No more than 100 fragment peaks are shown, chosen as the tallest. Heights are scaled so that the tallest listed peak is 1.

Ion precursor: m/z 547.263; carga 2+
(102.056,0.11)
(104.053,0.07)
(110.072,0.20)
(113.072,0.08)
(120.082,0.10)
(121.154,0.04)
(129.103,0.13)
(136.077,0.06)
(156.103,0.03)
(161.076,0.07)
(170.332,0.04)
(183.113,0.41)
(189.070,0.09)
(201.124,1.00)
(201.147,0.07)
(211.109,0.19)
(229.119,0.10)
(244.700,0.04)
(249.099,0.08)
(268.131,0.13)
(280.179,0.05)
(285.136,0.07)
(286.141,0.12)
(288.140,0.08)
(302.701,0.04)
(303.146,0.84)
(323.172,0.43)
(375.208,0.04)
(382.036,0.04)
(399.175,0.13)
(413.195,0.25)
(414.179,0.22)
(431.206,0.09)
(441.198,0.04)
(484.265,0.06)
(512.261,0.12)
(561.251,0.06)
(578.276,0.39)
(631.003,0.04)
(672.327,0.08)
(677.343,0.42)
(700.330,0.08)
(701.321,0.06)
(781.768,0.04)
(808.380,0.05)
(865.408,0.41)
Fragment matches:
- 303.146: y2 +HF
- 431.206: y3 +Q
- 578.276: y4 +F
- 677.343: y5 +V
- 808.380: y6 +M
- 865.408: y7 +G
- 229.119: b2 +EV
- 286.141: b3 +G
- 285.136: y2-H2O
- 413.195: y3-H2O
- 414.179: y3-NH3
- 561.251: y4-NH3
- 211.109: b2-H2O
- 268.131: b3-H2O
- 399.175: b4-H2O
- 102.056: a1
- 201.124: a2
- 161.076: internal GM-CO
- 189.070: internal GM
- 288.140: internal VGM
- 512.261: internal VFQH
- 104.053: M immonium
- 110.072: H immonium
- 120.082: F immonium
Candidate peptides:
1. EVGMVFQHF | 99%
Modified residues: none | Chemical formula: C51H72N12O13S | Theoretical neutral mass: 1092.5063 Da | Protein: Amino acid ABC transporter ATP-binding protein, PAAT family (TC 3.A.1.3.-) (SAMN02745219_03355, A0A1M6M7Z5) | Protein positions: 80-88 | Neutral mass: 1092.511 Da | Termini: one end was not made by the enzyme | Order not fixed by the main ion series: E1-V2, H8-F9

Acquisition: The sample was obtained from Desulfofundulus sp. TPOSR. Sample details: strain: TPOSR (DSM 110707); genome: GCF_011393055.1; material: cells; treatment: methanol (20 mM) as electron donor; time: mid-exponential phase. Enzyme used for proteolysis: trypsin. Instrument: Orbitrap Exploris 480; fragmentation: HCD.